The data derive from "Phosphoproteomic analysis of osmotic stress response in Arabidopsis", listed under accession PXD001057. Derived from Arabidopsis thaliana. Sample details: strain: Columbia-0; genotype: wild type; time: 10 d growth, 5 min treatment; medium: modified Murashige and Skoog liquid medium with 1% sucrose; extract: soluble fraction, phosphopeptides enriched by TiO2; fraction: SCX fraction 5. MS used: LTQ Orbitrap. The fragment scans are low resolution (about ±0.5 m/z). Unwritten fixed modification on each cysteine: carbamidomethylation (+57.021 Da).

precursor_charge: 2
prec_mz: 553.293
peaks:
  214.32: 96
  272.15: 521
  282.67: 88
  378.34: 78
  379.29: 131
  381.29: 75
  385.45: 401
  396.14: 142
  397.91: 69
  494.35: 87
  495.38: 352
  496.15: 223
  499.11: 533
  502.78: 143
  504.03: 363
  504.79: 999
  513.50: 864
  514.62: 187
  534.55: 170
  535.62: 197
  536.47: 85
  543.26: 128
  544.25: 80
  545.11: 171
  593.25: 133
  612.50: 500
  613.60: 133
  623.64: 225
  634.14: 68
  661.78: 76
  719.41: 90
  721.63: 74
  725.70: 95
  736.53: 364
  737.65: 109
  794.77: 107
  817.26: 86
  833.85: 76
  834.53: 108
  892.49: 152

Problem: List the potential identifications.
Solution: VNS(+79.97)LVQLPR - near certain, 99%

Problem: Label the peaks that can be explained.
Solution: 272.15 = y2; 385.45 = y3; 513.50 = y4; 612.50 = y5; 725.70 = y6; 892.49 = y7; 214.32 = b2; 381.29 = b3; 494.35 = b4; 593.25 = b5; 721.63 = b6; 834.53 = b7; 794.77 = y7-98; 397.91 = y7-98^2+; 396.14 = b4-98; 495.38 = b5-98; 623.64 = b6-98; 736.53 = b7-98; 504.79 = precursor-98^2+; 514.62 = y4 M+1; 613.60 = y5 M+1; 737.65 = b7-98 M+1

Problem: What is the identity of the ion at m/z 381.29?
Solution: m/z 381.29: b3, the first 3 residues (VNS), charge 1+.